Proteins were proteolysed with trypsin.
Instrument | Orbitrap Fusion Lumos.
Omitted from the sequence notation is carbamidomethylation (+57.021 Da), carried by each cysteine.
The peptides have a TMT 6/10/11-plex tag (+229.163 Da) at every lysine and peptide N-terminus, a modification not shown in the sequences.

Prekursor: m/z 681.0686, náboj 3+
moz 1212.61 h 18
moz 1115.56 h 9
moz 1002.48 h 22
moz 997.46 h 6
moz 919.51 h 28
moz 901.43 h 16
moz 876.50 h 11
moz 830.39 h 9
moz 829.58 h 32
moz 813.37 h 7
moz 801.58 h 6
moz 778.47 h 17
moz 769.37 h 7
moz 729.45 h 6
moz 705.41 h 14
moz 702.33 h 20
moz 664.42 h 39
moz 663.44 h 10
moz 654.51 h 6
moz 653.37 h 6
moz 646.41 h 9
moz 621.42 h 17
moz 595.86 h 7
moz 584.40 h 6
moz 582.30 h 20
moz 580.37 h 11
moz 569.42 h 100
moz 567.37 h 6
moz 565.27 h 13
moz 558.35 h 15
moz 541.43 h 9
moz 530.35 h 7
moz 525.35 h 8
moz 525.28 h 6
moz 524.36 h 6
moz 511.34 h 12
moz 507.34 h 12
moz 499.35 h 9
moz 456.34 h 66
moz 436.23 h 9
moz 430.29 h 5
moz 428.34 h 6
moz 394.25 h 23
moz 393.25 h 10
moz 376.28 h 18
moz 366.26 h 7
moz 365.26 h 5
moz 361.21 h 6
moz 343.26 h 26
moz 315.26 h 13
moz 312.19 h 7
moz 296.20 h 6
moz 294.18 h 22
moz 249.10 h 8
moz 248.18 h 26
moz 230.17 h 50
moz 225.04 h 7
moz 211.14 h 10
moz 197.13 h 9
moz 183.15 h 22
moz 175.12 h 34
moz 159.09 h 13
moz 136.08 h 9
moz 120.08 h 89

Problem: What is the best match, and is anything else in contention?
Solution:
  LLLLFPLTAQHENFR, probability 0.99

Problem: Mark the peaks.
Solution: y1 (175.12); y3 (436.23); y4 (565.27); y5 (702.33); y6 (830.39); y7 (901.43); y8 (1002.48); y9 (1115.56); y10 (1212.61); b1 (343.26); b2 (456.34); b3 (569.42); b5 (829.58); y6-17 (813.37); a1 (315.26); a2 (428.34); a3 (541.43); a5 (801.58); PL-28 internal (183.15); PL internal (211.14); PLT-18 internal (294.18); PLT internal (312.19); immonium F (120.08); intact tag (230.17)

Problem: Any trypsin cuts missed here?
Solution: None were missed.

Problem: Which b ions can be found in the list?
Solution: b1, b2, b3 and b5.

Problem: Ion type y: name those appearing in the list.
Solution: y1, y3, y4, y5, y6, y7, y8, y9 and y10.